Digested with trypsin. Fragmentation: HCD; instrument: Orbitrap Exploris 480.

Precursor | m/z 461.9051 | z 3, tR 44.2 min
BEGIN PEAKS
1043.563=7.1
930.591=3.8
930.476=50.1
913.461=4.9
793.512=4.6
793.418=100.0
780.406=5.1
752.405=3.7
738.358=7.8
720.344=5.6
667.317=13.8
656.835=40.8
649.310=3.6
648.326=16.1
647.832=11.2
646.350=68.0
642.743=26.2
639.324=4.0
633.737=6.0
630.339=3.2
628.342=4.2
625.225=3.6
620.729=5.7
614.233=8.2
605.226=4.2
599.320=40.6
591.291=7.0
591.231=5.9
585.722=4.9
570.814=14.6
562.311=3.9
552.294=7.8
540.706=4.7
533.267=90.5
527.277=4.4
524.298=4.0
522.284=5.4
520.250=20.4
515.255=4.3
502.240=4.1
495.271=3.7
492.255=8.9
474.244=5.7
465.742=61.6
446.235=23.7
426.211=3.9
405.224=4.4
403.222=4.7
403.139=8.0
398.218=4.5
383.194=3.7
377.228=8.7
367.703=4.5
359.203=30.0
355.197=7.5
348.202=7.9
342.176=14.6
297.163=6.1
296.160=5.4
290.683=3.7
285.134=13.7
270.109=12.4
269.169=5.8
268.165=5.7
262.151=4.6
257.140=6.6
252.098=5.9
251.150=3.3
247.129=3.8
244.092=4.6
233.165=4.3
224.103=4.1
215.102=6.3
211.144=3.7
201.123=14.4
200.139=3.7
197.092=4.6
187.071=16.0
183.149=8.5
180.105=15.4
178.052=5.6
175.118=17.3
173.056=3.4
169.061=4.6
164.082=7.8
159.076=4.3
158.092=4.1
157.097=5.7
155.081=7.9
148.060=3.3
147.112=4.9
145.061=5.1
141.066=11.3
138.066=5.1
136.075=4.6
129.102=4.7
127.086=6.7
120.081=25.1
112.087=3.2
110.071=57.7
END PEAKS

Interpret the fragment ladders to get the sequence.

Converting the precursor at m/z 461.9051 (3+) to neutral mass gives 1382.693 Da.

y ladder (C-terminus first), start = water + proton (19.018):
y1 175.118: +156.100 = R
y2 262.151: +87.033 = S
y3 359.203: +97.052 = P
y4 446.235: +87.032 = S
y5 533.267: +87.032 = S
y6 646.350: +113.083 = L/I
y7 793.418: +147.068 = F
y8 930.476: +137.058 = H
y9 1043.563: +113.087 = L/I
From the final y ion to the whole peptide (MH+): 340.14 = residues left unassigned

Take a proton (1.007) as the start and read the b series from the N-terminus:
b? 187.071: +186.064 = a mass that would fit W, or A + D, or E + G
b? 244.092: +57.021 = G
b? 591.291: +347.199 = residues left unassigned
b? 738.358: +147.067 = F

Across the two ladders, b 244.092 to the complement of y 1043.563: 97.05 = P

These steps get as far as [186.064 Da]GPLHFLSSPSR, leaving the gaps open. Any L could be I.

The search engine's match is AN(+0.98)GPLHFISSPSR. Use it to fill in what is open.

The gap of 186.064 is AN(+0.98), calculated 186.064.
The peptide's calculated mass is 1382.694 Da.

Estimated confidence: high
What each peak is:
793.418 y7
533.267 y5
646.350 y6
465.742 y8++
110.071 immonium H
930.476 y8
656.835 y12++
599.320 y11++
359.203 y3
120.081 immonium F
446.235 y4
175.118 y1
648.326 y12-NH3++
187.071 b2
180.105 y3++
342.176 y3-NH3
570.814 y10++
201.123 int IS
285.134 int HF
270.109 int N(+0.98)GP
647.832 y12-H2O++
183.149 int PL-CO
155.081 int GP
348.202 int PLH
738.358 b7
1043.563 y9
591.291 b6
127.086 int GP-CO
257.140 int HF-CO
268.165 int GPL
720.344 b7-H2O
522.284 y9++
145.061 int N(+0.98)G-CO
169.061 b2-H2O
244.092 b3
262.151 y2
398.218 int LHF
405.224 int GPLH
159.076 a2
515.255 y5-H2O
628.342 y6-H2O
158.092 y1-NH3
495.271 int PLHF
383.194 int N(+0.98)GPL
211.144 int PL
173.056 int N(+0.98)G
251.150 int LH
112.087 immonium R-NH3